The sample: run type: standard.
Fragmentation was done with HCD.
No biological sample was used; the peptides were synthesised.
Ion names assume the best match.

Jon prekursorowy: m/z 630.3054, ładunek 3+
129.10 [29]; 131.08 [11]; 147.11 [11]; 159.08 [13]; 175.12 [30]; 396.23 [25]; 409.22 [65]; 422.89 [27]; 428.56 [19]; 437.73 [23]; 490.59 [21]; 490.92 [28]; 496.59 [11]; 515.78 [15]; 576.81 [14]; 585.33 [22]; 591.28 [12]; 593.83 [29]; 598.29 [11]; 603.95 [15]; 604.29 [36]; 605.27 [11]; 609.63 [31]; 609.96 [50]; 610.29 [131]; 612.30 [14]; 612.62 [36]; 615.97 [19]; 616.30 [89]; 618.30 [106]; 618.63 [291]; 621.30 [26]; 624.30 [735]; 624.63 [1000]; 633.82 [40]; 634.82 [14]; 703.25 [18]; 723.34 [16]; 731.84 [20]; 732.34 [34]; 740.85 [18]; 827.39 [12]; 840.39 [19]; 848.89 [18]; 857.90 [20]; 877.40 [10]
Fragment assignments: 175.12 is y1 +R, 409.22 is y3 +FS, 621.30 is y5 +PD, 437.73 is y7++ +PR, 515.78 is y8++ +R, 593.83 is y9++ +R, 159.08 is b2 +TG, 703.25 is b8, 634.82 is b12++, 740.85 is b14++ +PD, 857.90 is b16++ +FS, 585.33 is y9-NH3++, 731.84 is b14-H2O++, 732.34 is b14-NH3++, 848.89 is b16-H2O++, 131.08 is a2, 624.30 is precursor-H2O+++, 624.63 is precursor-NH3+++
Potential peptides: {"TGGGEGEDRRPRPDFSR": "90%"}
Modifications: none
Explained intensity: 65%
Order not fixed by the main ion series: T1-G2, G3-D8, P11-R12, P13-D14, F15-S16